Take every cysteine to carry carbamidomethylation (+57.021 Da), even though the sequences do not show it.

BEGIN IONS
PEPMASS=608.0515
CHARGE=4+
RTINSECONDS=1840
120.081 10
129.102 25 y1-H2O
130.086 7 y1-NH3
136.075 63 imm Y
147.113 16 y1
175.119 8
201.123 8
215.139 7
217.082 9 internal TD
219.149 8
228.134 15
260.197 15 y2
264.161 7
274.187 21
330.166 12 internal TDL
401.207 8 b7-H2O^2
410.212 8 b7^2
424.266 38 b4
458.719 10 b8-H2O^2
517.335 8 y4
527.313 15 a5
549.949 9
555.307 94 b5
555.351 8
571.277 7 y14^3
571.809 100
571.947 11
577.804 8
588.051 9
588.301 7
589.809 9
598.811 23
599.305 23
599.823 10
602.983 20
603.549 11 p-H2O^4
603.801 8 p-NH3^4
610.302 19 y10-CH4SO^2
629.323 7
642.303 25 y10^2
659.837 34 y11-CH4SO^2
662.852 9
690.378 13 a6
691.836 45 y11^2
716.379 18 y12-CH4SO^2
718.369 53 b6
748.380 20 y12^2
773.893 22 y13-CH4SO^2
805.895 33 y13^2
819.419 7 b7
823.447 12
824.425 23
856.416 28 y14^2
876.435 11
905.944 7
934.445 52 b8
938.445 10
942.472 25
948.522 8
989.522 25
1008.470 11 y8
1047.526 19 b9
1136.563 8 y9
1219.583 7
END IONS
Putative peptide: RPGLMYTDLVM(ox)KDM(ox)NDKEIK
ID confidence: 0.99
Other possibilities: n/a
Matched intensity: 62%; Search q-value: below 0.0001; Neutral mass: 2428.177 Da; Residues whose order the peaks leave open: R1-L4, D13-D16, K17-E18

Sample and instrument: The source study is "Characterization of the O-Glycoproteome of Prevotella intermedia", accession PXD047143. The origin of the sample is Prevotella intermedia ATCC 25611 = DSM 20706. Sample details: strain: ATCC 25611. The peptides result from digestion with trypsin. The instrument was Orbitrap Fusion Lumos.